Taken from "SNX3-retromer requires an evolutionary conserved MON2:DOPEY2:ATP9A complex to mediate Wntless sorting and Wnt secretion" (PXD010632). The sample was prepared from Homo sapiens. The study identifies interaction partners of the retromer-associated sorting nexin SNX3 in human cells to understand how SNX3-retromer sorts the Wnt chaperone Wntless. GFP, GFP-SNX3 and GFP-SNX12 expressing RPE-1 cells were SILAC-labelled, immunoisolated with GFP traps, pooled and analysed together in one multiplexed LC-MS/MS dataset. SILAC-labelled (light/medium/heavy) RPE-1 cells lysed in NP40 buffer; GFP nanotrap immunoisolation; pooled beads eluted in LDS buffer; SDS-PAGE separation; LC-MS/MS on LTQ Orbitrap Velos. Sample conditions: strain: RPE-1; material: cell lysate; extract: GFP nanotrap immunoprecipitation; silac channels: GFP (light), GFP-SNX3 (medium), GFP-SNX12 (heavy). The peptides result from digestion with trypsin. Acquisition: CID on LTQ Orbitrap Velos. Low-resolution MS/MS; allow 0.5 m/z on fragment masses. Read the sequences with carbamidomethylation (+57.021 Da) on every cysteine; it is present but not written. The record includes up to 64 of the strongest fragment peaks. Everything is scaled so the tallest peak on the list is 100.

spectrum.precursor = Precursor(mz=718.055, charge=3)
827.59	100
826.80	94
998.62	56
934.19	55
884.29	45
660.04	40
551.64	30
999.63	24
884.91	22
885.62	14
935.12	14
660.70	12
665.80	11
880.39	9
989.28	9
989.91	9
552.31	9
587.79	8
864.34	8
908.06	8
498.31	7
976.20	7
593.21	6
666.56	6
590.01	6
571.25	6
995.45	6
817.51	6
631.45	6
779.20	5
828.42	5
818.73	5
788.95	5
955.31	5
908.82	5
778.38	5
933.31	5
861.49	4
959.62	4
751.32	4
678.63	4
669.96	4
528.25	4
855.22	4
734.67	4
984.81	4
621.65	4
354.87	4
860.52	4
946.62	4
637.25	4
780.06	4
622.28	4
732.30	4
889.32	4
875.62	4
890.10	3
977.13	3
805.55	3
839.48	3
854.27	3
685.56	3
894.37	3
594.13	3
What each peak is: 571.25 [y4]; 894.37 [y6]; 995.45 [y7]; 826.80 [y13++]; 551.64 [y13+++]; 884.29 [y14++]; 934.19 [y15++]; 998.62 [y16++]
Call: GVEVDPSLIK[+4.0251]DTWHQVYR[+6.0201] 99%
PTMs: a SILAC label on K10 and a heavy SILAC label on R18; Molecular formula: C91[13C]6H144[2H]4N26O29; Monoisotopic mass: 2151.1358 Da; Explained intensity: 38%; Bond coverage: 7 of 17; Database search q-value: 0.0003; Neutral mass: 2151.143 Da; Stretches of unproven order: G1-V2, P6-D11, W13-H14, Q15-R18